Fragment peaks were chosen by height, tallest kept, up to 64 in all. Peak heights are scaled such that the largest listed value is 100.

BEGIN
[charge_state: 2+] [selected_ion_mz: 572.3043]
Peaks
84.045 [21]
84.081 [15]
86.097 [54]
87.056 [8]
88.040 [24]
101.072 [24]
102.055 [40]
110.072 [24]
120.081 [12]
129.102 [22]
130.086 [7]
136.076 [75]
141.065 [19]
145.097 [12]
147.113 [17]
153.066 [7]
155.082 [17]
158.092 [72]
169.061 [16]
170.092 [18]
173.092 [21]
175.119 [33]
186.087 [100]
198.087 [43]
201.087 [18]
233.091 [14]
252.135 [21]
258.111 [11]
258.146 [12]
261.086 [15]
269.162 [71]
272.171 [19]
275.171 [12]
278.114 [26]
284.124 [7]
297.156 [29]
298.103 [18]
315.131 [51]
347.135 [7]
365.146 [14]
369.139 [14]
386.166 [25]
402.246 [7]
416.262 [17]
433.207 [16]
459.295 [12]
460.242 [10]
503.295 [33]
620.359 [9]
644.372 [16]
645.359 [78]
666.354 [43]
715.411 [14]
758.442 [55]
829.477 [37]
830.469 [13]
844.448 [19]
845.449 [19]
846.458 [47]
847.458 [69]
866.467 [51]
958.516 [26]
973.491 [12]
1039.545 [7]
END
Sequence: NAEALGEALQK (99%)
Formula: C48H82N14O18; Monoisotopic mass: 1142.5932 Da; Error: +0.8 ppm; Matched intensity: 44%; Backbone bonds with an ion: 7 of 10; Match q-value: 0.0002; Protein match: HEBP2 protein (NEMVEDRAFT_v1g125664, A7SP48); Residues: 97-107; Stretches of unproven order: N1-A2, G6-E7, A8-L9
Peak labels:
b2+ 186.087
y6+ 645.359
a2+ 158.092
y7+ 758.442
immonium L/I 86.097
b3+ 315.131
immonium E 102.055
y8+ 829.477
y9+ 958.516
b4+ 386.166
immonium Q 101.072
y1-H2O+ 129.102
immonium E-H2O 84.045
b3-NH3+ 298.103
y1+ 147.113
b2-NH3+ 169.061
immonium K-NH3 84.081
b4-NH3+ 369.139
y2-NH3+ 258.146
y2+ 275.171
y4+ 459.295
internal GEA 258.111
a1+ 87.056
y1-NH3+ 130.086

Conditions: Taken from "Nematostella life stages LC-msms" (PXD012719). Material from Nematostella vectensis was analysed. Proteolysis was carried out with trypsin. Data acquired on Q Exactive. Note that fragments of known charge are reported as if singly charged.